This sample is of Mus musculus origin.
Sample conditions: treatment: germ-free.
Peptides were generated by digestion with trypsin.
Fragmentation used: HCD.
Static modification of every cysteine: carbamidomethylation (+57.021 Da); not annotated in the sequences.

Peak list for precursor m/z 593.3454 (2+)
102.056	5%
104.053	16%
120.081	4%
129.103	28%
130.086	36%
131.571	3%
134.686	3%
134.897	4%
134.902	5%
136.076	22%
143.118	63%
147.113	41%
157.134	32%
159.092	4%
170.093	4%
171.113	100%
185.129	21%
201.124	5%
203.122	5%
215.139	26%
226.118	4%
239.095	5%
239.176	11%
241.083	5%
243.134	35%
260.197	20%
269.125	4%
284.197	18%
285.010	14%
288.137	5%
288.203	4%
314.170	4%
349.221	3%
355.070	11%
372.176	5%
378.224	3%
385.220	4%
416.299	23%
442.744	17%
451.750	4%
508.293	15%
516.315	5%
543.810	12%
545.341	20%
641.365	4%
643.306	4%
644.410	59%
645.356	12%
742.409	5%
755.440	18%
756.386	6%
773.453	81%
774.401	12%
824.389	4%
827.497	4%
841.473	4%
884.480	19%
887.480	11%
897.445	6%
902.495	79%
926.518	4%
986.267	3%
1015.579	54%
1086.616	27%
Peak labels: y1 at 147.113, y2 at 260.197, y3 at 416.299, y4 at 545.341, y5 at 644.410, y6 at 773.453, y7 at 902.495, y7(2+) at 451.750, y8 at 1015.579, y8(2+) at 508.293, y9 at 1086.616, y9(2+) at 543.810, b2 at 171.113, b3 at 284.197, y1-H2O at 129.103, y1-NH3 at 130.086, y6-H2O at 755.440, y6-H2O(2+) at 378.224, y7-H2O at 884.480, y7-H2O(2+) at 442.744, a2 at 143.118, internal-AL-CO at 157.134, internal-AL at 185.129, internal-LE-CO at 215.139, internal-LE at 243.134, internal-ALE at 314.170, internal-LEE at 372.176, internal-VER at 385.220, imm. E at 102.056
Hits:
1. VALEEVERLK, 0.99
Calculated monoisotopic mass: 1184.6765 Da | Intensity explained: 79% | Organism: Mus musculus | Measured neutral mass: 1184.676 Da | Residues whose order the peaks leave open: none